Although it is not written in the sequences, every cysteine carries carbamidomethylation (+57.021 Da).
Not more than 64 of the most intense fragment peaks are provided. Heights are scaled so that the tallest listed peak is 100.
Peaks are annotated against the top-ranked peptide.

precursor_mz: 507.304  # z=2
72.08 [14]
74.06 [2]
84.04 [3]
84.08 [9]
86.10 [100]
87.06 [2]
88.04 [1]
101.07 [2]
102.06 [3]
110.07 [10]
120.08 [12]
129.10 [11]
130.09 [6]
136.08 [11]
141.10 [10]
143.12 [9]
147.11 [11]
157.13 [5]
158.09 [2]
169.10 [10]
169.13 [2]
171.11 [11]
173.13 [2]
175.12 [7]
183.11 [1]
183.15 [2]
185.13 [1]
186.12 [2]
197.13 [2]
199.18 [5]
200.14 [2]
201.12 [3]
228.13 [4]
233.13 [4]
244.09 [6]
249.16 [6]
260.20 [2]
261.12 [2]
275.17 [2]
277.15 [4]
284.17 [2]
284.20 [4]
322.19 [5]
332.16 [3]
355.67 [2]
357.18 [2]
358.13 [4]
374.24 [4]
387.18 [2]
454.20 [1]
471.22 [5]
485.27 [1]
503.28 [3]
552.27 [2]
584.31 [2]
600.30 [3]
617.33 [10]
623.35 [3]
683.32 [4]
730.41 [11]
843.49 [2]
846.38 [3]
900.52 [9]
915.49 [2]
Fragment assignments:
y1 147.11
y2 260.20
y3 374.24
y4 503.28
y5 617.33
y6 730.41
y7 843.49
y8 900.52
b2 171.11
b3 284.20
y1-H2O 129.10
y1-NH3 130.09
y4-H2O 485.27
y5-NH3 600.30
a2 143.12
internal-IN-CO 200.14
internal-IN 228.13
internal-NE 244.09
internal-INE 357.18
internal-NEN 358.13
internal-INEN 471.22
immonium E-H2O 84.04
immonium K-NH3 84.08
immonium L/I 86.10
immonium N 87.06
immonium E 102.06
Best hit: IGIINENIK
Confidence: almost certain
PTMs: none
Elemental formula: C45H80N12O14
Theoretical neutral mass: 1012.5917 Da
Matched intensity: 60%
Bond coverage: 8 of 8
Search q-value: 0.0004
Organism: Caenorhabditis elegans

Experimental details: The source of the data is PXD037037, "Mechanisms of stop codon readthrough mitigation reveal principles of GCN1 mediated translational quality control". Species in the dataset: Caenorhabditis elegans and Homo sapiens. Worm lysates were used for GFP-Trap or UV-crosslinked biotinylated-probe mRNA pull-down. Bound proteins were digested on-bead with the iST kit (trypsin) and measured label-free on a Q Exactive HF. The digesting enzyme was trypsin. Measured on Q Exactive HF (HCD).